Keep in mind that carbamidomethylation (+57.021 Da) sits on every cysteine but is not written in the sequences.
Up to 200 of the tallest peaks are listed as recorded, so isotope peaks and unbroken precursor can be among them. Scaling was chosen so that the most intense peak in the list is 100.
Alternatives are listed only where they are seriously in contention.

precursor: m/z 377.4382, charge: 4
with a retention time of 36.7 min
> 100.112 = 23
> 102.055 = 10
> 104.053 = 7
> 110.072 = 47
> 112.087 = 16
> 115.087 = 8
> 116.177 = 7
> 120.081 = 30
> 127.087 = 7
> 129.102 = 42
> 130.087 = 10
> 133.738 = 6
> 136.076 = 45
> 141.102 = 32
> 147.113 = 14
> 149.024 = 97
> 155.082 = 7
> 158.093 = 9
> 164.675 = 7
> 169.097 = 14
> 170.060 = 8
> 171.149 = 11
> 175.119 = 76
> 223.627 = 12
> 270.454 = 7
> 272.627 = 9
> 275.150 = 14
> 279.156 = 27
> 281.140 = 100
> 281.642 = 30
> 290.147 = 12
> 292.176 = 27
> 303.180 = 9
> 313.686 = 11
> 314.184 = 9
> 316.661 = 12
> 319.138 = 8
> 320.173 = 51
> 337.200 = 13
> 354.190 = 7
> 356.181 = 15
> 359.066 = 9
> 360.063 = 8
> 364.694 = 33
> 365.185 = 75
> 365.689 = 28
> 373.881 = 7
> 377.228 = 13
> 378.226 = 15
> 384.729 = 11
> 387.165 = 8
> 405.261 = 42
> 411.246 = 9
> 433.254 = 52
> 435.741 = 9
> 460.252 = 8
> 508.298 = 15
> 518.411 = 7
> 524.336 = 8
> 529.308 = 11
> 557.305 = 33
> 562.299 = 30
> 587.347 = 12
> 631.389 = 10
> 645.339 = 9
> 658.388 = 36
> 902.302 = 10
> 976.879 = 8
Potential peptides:
* RYIETDPAN[Deamidated]RDR 98%
Mods: deamidation on N9 | Error: +0.9 ppm | Explained intensity: 50% | Backbone bonds with an ion: 9 of 11 | Neutral mass: 1505.724 Da
Explained peaks:
102.055	imm(E)
112.087	imm(R-17)
136.076	imm(Y)
141.102	internal-PA-28
158.093	y1-17
169.097	internal-PA
175.119	y1
223.627	y3^2+
272.627	y4-17^2+
281.140	y4^2+
281.642	y4^2+ isotope
290.147	y2
292.176	a2
316.661	y5^2+
320.173	b2
356.181	y6-18^2+
365.185	y6^2+
365.689	y6^2+ isotope
387.165	internal-N[Deamidated]RD
405.261	a3
433.254	b3
562.299	b4
645.339	b5-18

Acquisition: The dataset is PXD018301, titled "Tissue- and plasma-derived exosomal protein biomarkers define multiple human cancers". Species listed for the study: Homo sapiens and Mus musculus. The enzyme used for digestion was trypsin. Precursor fragmentation: HCD.